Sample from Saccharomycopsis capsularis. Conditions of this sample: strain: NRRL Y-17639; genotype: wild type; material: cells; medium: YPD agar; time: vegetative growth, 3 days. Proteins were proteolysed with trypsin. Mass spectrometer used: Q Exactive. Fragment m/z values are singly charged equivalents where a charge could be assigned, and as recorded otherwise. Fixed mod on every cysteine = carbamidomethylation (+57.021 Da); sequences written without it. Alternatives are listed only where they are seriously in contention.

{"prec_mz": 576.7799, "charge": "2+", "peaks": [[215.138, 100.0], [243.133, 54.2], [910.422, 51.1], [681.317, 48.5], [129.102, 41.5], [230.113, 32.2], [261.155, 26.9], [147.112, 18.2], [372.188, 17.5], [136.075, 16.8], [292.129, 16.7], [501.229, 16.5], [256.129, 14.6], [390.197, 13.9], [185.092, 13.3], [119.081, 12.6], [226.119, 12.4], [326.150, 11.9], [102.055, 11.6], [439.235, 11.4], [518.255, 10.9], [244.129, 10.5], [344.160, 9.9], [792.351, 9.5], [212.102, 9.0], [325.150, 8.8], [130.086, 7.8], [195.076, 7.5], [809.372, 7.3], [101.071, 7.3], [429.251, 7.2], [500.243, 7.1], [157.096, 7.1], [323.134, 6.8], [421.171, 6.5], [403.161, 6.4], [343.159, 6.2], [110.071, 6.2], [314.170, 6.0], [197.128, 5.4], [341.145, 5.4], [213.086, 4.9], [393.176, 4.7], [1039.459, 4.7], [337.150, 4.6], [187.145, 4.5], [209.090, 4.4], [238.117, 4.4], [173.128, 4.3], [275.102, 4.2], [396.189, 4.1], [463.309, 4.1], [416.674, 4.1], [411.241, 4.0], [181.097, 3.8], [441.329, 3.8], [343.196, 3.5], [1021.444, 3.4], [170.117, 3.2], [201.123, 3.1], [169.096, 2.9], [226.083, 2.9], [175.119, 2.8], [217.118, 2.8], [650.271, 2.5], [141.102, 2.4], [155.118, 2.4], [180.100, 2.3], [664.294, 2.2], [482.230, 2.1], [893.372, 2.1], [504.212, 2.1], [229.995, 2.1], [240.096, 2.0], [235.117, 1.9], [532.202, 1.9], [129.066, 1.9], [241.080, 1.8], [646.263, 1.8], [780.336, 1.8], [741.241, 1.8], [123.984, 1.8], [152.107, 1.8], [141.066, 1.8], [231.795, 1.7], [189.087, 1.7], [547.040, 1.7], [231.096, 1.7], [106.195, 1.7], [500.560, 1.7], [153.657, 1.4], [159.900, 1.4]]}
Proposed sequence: LETQYQENK
Probability correct: 99%
Modifications: none | Molecular formula: C49H77N13O19 | Calculated mass: 1151.5459 Da | Error: -0.5 ppm | Matched intensity: 68% | From protein: Tubulin-binding prefolding complex subunit (DASC09_052580, A0AAV5QUW9) | Protein positions: 28-36 | Precursor neutral mass: 1151.545 Da | Order not shown by the fragments: none
Matched peaks: 215.138: a(2); 243.133: b(2); 910.422: y(7); 681.317: y(5); 129.102: y(1)-18; 230.113: internal TQ; 261.155: y(2); 147.112: y(1); 372.188: y(3)-18; 136.075: Imm-Y; 292.129: internal QY; 501.229: y(4)-17; 390.197: y(3); 102.055: Imm-E; 518.255: y(4); 244.129: y(2)-17; 792.351: y(6)-17; 212.102: internal TQ-18; 130.086: y(1)-17; 809.372: y(6); 101.071: Imm-Q; 500.243: y(4)-18; 421.171: internal YQE; 403.161: internal YQE-18; 213.086: internal ET-18; 393.176: internal TQY; 1039.459: y(8); 396.189: y(6)-18(2+); 664.294: y(5)-17; 231.096: internal ET